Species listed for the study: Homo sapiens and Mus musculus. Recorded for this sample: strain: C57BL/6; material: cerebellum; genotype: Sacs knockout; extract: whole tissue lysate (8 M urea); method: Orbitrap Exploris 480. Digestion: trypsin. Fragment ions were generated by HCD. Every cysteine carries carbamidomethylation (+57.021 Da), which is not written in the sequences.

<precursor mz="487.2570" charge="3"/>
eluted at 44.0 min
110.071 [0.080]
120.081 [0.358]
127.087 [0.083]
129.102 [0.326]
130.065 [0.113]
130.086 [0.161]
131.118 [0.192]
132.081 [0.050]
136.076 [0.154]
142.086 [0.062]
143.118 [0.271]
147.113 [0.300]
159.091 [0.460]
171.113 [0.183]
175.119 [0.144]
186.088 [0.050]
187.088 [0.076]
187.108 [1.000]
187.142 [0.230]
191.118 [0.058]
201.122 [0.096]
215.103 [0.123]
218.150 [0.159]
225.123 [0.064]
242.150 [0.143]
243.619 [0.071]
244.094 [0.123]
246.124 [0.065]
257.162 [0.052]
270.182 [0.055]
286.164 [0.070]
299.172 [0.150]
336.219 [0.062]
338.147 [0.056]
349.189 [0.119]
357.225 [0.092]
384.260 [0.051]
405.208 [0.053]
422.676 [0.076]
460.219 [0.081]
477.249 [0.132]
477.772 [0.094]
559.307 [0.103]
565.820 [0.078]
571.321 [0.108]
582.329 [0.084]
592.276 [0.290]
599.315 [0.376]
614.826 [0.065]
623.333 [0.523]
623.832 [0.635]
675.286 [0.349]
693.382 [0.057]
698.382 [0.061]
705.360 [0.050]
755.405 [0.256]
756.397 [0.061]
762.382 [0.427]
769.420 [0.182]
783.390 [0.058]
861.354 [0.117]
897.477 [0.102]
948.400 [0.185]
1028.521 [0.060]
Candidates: {"DVDRIVGLDQMAK": "very strong"}
Chemical formula: C61H106N18O21S; Mass error: -0.6 ppm; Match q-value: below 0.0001
Peak identities: 129.102 y1-H2O, 130.086 y1-NH3, 143.118 int GL-CO, 147.113 y1, 171.113 int GL, 187.108 a2, 201.122 y2-NH3, 215.103 b2, 218.150 y2, 243.619 b4++, 244.094 int DQ, 270.182 int IVG, 349.189 y3, 460.219 y4-NH3, 477.249 y4, 565.820 y10++, 571.321 a5, 592.276 y5, 599.315 b5, 614.826 y11-NH3++, 623.333 y11++, 623.832 y11++ isotope, 698.382 b6, 705.360 y6, 755.405 b7, 762.382 y7